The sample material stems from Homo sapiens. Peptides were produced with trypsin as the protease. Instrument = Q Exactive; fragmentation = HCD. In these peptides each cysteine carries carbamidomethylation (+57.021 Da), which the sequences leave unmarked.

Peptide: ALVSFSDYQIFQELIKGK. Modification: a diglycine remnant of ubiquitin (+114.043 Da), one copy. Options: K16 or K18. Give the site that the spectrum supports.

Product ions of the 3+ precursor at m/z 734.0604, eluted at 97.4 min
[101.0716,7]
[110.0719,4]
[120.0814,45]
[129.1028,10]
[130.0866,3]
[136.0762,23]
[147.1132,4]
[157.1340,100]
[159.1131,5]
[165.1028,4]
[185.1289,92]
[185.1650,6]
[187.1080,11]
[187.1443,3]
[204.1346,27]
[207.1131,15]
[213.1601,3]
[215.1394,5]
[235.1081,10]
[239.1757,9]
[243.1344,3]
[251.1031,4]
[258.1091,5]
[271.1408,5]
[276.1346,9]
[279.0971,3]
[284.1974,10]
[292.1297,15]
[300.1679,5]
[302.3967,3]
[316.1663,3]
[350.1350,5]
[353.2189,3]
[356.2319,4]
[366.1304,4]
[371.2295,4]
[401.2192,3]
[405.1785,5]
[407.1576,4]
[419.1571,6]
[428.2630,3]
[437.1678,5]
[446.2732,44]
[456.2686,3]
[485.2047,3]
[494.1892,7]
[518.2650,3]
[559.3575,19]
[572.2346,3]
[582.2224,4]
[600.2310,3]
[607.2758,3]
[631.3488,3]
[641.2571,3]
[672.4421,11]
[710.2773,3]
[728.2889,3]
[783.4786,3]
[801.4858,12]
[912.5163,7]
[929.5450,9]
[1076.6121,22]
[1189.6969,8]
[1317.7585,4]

Ion evidence (y1 at 147.1132 and y2 at 204.1346) fits K16, not K18. Localized to K16: ALVSFSDYQIFQELIK(+114.04)GK.

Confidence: very strong, 99%
Matched peaks: 157.1340 [a2]; 185.1289 [b2]; 120.0814 [imm F]; 446.2732 [y3]; 204.1346 [y2]; 136.0762 [imm Y]; 1076.6121 [y8]; 559.3575 [y4]; 207.1131 [int SF-CO]; 292.1297 [int YQ]; 801.4858 [y6]; 187.1080 [y2-NH3]; 672.4421 [y5]; 235.1081 [int SF]; 129.1028 [y1-H2O]; 284.1974 [b3]; 929.5450 [y7]; 276.1346 [int FQ]; 1189.6969 [y9]; 101.0716 [imm Q]; 912.5163 [y7-NH3]; 494.1892 [int SDYQ]; 185.1650 [int LV-CO]; 437.1678 [int SFSD]; 215.1394 [int EL-CO]; 350.1350 [int FSD]; 300.1679 [int K(+114.04)G]; 258.1091 [int QE]; 405.1785 [int FQE]; 366.1304 [int SDY]; 147.1132 [y1]; 251.1031 [int DY-CO]; 407.1576 [int DYQ]; 1317.7585 [y10]; 371.2295 [b4]; 356.2319 [int IK(+114.04)]; 353.2189 [b4-H2O]; 518.2650 [int IFQE]; 130.0866 [y1-NH3]; 428.2630 [y3-H2O]; 243.1344 [int EL]; 279.0971 [int DY]; 456.2686 [y7-H2O^2]; 783.4786 [y6-H2O]; 213.1601 [int LV]